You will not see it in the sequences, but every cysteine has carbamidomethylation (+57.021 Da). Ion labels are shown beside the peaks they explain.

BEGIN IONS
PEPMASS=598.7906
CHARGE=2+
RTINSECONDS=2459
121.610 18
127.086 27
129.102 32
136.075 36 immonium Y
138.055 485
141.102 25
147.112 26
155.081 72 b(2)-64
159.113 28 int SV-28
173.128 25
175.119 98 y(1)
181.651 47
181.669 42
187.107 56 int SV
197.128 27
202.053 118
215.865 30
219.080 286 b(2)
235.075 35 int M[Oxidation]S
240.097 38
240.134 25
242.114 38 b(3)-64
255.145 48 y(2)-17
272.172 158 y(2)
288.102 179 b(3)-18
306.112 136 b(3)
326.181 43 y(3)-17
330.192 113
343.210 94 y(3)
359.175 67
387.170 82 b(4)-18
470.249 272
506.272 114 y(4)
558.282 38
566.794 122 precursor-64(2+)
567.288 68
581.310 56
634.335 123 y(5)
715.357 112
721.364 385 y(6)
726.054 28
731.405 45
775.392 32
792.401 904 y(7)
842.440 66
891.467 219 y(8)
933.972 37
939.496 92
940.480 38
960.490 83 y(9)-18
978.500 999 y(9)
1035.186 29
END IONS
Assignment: AM[Oxidation]SVASQYAPR
ID confidence: 0.99
Modified residues: oxidation on M2 | Molecular formula: C50H81N15O17S | Theoretical neutral mass: 1195.5656 Da | Error: +0.9 ppm | Protein: Probable short-chain type dehydrogenase/reductase (Rv2509, I6Y9I3) | Residues: 241-251 | Neutral mass: 1195.567 Da

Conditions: Sample organism: Mycobacterium tuberculosis H37Rv. The proteins underwent trypsin digestion. For these measurements the instrument was Orbitrap Eclipse.